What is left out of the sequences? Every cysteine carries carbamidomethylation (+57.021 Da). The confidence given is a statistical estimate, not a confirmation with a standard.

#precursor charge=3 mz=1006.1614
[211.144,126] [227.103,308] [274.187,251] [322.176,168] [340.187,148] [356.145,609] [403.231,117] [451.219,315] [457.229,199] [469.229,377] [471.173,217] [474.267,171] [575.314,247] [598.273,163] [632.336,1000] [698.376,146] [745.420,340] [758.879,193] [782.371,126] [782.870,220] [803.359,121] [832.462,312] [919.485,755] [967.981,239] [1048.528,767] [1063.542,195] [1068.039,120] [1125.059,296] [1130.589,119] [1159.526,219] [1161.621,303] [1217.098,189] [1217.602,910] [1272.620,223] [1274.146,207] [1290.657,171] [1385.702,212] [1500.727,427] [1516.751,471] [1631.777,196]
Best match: LLDDIQGAM[Oxidation]EGLLDPEEIESSLGTAEVR
Probability correct: 0.99
Other candidates: nothing close
Chemical formula: C127H210N32O50S
Monoisotopic mass: 3015.4594 Da
Mass error: +1.0 ppm
Share of listed intensity explained: 68%
Backbone bonds with an ion: 16 of 27
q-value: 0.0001
Organism: Synechocystis sp.
Measured neutral mass: 3015.462 Da
Labelled peaks:
[211.144,126](unassigned) [227.103,308](internal-PE) [274.187,251](y2) [322.176,168](unassigned) [340.187,148](unassigned) [356.145,609](internal-PEE) [403.231,117](y3) [451.219,315](unassigned) [457.229,199](b4) [469.229,377](internal-PEEI) [471.173,217](internal-DPEE) [474.267,171](y4) [575.314,247](y5) [598.273,163](internal-PEEIE) [632.336,1000](y6) [698.376,146](b6) [745.420,340](y7) [758.879,193](y14++) [782.371,126](unassigned) [782.870,220](unassigned) [803.359,121](unassigned) [832.462,312](unassigned) [919.485,755](y9) [967.981,239](unassigned) [1048.528,767](y10) [1063.542,195](unassigned) [1068.039,120](unassigned) [1125.059,296](unassigned) [1130.589,119](unassigned) [1159.526,219](b11) [1161.621,303](y11) [1217.098,189](unassigned) [1217.602,910](unassigned) [1272.620,223](b12) [1274.146,207](unassigned) [1290.657,171](y12) [1385.702,212](b13) [1500.727,427](b14) [1516.751,471](y14) [1631.777,196](y15)

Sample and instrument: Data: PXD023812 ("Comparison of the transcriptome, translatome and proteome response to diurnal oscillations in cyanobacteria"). Sample species: Synechocystis sp. PCC 6803 substr. GT-I. Sample conditions: strain: PCC 6803 substrain GT-I; material: cells; medium: BG-11; setting: turbidostat photobioreactor, artificial day-night light regime, 7% CO2. The protease here was trypsin. MS instrument: Q Exactive HF | fragmentation: HCD.